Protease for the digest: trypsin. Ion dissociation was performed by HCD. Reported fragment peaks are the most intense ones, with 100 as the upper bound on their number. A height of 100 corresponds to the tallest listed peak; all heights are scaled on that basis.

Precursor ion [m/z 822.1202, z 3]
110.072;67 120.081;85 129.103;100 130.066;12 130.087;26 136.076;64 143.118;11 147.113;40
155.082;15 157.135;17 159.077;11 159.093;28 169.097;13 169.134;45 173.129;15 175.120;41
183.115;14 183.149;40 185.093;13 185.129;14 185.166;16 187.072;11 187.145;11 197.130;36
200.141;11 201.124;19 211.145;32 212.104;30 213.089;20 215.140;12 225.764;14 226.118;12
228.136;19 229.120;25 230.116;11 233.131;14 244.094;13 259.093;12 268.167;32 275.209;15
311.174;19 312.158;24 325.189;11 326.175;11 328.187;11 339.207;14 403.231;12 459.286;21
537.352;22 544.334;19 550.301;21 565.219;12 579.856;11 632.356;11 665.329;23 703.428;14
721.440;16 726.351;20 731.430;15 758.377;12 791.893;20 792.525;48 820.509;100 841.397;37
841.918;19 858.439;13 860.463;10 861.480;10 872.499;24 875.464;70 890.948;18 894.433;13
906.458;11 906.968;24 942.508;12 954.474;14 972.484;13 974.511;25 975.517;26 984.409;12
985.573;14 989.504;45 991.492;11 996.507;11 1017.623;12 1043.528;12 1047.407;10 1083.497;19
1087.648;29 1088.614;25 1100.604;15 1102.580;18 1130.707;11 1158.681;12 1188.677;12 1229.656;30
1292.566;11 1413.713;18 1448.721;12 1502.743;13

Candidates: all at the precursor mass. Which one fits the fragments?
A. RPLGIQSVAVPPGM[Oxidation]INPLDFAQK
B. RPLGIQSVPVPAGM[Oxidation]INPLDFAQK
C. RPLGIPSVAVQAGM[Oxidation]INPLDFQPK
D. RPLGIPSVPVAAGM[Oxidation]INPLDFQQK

The answer is D, RPLGIPSVPVAAGM[Oxidation]INPLDFQQK.

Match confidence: 99%
Annotated peaks: F immonium 120.081; y(1)-H2O 129.103; y(1)-NH3 130.087; y(1) 147.113; b(3)-H2O 2+ 175.120; int. PLG 268.167; int. INP 325.189; int. PLD 326.175; int. PVAA 339.207; y(3) 403.231; b(9) 2+ 459.286; b(5) 537.352; b(11) 2+ 544.334; y(4) 550.301; b(12) 2+ 579.856; y(5) 665.329; b(7)-H2O 703.428; b(7) 721.440; b(8) 820.509; y(7)-NH3 858.439; y(7) 875.464; y(17)-H2O 2+ 906.968; y(8)-NH3 972.484; y(8) 989.504; b(11) 1087.648; y(9) 1102.580; a(12) 1130.707; b(12) 1158.681; y(13) 1448.721